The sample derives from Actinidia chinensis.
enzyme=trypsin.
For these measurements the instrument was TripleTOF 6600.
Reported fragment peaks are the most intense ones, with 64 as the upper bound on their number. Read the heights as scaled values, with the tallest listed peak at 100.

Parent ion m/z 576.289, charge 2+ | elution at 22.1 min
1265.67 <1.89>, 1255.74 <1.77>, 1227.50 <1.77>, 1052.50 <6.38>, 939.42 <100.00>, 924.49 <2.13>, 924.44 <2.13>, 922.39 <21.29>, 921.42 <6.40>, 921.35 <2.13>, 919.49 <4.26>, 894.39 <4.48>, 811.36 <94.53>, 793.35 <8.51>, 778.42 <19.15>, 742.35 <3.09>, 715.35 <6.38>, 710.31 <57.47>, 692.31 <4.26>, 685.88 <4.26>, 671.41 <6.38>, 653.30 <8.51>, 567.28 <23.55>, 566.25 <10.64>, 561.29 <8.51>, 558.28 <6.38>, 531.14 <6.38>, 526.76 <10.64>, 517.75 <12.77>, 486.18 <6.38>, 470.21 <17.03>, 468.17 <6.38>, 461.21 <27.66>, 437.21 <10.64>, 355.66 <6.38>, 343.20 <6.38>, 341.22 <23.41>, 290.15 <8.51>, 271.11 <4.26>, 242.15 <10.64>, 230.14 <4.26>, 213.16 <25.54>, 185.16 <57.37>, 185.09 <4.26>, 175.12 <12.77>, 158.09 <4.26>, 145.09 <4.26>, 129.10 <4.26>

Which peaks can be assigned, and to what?
175.12 -> y1 | 290.15 -> y2 | 437.21 -> y3 | 653.30 -> y5 | 710.31 -> y6 | 355.66 -> y6(2+) | 811.36 -> y7 | 939.42 -> y8 | 470.21 -> y8(2+) | 1052.50 -> y9 | 526.76 -> y9(2+) | 213.16 -> b2 | 341.22 -> b3 | 158.09 -> y1-NH3 | 692.31 -> y6-H2O | 793.35 -> y7-H2O | 922.39 -> y8-NH3 | 461.21 -> y8-H2O(2+) | 517.75 -> y9-H2O(2+) | 185.16 -> a2 | 567.28 -> precursor-H2O(2+) | 343.20 -> int. LQT

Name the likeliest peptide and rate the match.
VLQTGSEFDR (0.99)

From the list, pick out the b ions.
b2 and b3.

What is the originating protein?
COP9 signalosome complex subunit 1 like (CEY00_Acc14584, A0A2R6QS73), residues 422 to 431; the same sequence is also encoded elsewhere (other genes: 1).